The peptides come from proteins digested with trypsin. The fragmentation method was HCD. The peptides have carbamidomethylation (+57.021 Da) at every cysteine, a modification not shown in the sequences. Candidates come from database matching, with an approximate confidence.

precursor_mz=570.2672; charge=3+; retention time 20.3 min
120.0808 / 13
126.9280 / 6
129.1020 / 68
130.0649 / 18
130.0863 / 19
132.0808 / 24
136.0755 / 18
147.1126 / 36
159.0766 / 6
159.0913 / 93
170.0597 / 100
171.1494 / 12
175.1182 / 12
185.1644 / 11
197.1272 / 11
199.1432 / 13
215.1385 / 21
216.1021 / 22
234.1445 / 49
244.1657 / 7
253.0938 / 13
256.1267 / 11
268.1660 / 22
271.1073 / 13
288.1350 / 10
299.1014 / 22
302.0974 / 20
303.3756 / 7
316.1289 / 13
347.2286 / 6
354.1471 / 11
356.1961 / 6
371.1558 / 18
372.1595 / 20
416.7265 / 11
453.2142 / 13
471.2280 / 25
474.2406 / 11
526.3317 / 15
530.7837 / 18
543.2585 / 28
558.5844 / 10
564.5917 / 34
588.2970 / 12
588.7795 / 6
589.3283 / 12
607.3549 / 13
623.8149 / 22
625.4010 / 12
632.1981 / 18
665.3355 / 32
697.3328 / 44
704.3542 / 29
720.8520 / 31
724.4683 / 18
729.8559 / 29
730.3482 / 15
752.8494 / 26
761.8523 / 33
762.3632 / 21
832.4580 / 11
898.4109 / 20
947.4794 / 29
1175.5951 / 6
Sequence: WEM(+15.99)ADIDKDNQISK
Reliability: 99%
Modified residues: oxidation on M3; Chemical formula: C72H113N19O27S; Mass error: +1.4 ppm; Explained intensity: 48%; Backbone bonds with an ion: 12 of 13; Measured neutral mass: 1707.780 Da; Residues whose order the peaks leave open: N10-Q11
Assigned peaks:
147.11: y1
234.14: y2
347.23: y3
589.33: y5
704.35: y6
832.46: y7
416.73: y7^2
947.48: y8
474.24: y8^2
530.78: y9^2
1175.60: y10
588.30: y10^2
623.81: y11^2
697.33: y12^2
761.85: y13^2
316.13: b2
129.10: y1-18
130.09: y1-17
665.34: y12-64^2
729.86: y13-64^2
752.85: y13-18^2
288.14: a2
564.59: p-17^3
159.09: W immonium